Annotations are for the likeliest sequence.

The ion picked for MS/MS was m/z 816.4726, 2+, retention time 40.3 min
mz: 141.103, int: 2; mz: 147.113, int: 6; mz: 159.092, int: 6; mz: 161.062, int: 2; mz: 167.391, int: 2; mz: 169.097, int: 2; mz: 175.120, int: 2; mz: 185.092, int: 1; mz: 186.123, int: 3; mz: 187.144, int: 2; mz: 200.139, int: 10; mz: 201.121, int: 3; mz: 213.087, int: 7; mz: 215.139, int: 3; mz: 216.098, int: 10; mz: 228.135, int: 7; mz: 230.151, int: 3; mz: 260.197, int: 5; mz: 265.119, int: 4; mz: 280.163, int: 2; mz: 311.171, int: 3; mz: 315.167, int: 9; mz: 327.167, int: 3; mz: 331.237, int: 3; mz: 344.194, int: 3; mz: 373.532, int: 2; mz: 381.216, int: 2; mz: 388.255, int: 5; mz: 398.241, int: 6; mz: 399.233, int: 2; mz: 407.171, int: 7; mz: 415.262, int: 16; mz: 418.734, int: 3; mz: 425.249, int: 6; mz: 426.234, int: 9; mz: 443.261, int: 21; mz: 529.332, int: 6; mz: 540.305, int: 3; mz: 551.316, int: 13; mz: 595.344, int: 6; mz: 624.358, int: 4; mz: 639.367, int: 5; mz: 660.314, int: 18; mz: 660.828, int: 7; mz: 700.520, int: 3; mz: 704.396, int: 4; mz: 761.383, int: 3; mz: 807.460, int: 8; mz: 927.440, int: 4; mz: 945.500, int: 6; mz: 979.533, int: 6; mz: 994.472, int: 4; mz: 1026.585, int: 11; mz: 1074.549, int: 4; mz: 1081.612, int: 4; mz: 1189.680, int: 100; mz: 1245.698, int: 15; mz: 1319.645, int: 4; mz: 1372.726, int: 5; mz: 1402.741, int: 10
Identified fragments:
* 147.113 = y1
* 216.098 = int TN
* 230.151 = b2
* 260.197 = y2
* 311.171 = int NVP
* 315.167 = int TNV
* 327.167 = b3-NH3
* 331.237 = y3
* 344.194 = b3
* 388.255 = y4
* 425.249 = b4-H2O
* 426.234 = b4-NH3
* 443.261 = b4
* 540.305 = b5
* 551.316 = y5
* 595.344 = y11(2+)
* 639.367 = int PLSELV
* 807.460 = precursor-H2O(2+)
* 979.533 = y9
* 1081.612 = b10
* 1189.680 = y11
* 1372.726 = b13
Sequence: KTNVPLSELVYGALK
Estimated confidence: 99%
Molecular formula: C75H126N18O22; Mass error: +0.8 ppm; Bond coverage: 10 of 14; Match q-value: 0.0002; Residues whose order the peaks leave open: K1-T2, S7-V10

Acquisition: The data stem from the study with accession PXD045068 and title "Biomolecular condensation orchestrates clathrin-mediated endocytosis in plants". Source species: Arabidopsis thaliana. Experimental condition: strain: PSB-D; material: cell suspension culture. Digestion was done with trypsin. MS/MS acquired on Q Exactive.